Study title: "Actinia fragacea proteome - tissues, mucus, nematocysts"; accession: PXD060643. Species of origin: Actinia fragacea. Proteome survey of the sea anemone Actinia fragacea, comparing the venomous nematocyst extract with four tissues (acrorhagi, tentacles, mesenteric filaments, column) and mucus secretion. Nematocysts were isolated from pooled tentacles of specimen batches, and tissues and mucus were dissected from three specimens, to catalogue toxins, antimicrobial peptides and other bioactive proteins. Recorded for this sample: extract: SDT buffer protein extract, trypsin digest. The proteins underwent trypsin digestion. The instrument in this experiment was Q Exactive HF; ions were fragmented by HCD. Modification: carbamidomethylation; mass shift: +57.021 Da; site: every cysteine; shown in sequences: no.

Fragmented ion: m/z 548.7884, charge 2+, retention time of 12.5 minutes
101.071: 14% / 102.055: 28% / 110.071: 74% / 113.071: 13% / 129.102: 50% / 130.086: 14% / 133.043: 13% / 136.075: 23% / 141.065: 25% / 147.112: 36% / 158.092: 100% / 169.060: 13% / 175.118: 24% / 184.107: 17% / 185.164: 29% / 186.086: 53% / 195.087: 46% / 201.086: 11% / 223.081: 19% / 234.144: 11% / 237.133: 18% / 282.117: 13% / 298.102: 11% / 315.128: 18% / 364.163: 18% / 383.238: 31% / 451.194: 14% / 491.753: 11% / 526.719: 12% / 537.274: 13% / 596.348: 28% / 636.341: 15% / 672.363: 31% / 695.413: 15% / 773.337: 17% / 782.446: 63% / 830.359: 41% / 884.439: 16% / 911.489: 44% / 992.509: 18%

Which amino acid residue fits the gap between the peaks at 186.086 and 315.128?
Spacing 129.042 -> glutamate (E), residue mass 129.043.

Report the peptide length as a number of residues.
The peptide is 10 residues long.

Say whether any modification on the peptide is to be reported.
No, there is none to report.

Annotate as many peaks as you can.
[(147.112, "y1+ +K"), (383.238, "y3+ +HV"), (596.348, "y5+ +NV"), (695.413, "y6+ +V"), (782.446, "y7+ +S"), (911.489, "y8+ +E"), (186.086, "b2+ +NA"), (315.128, "b3+ +E"), (129.102, "y1-H2O+"), (130.086, "y1-NH3+"), (169.060, "b2-NH3+"), (298.102, "b3-NH3+"), (158.092, "a2+"), (201.086, "int. AE"), (237.133, "int. VH"), (102.055, "imm E"), (110.071, "imm H")]

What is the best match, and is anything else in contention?
NAESVNVHVK, almost certain, 99%

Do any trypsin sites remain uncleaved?
Count: 0.

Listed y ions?
y1, y3, y5, y6, y7 and y8.

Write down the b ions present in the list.
b2 and b3.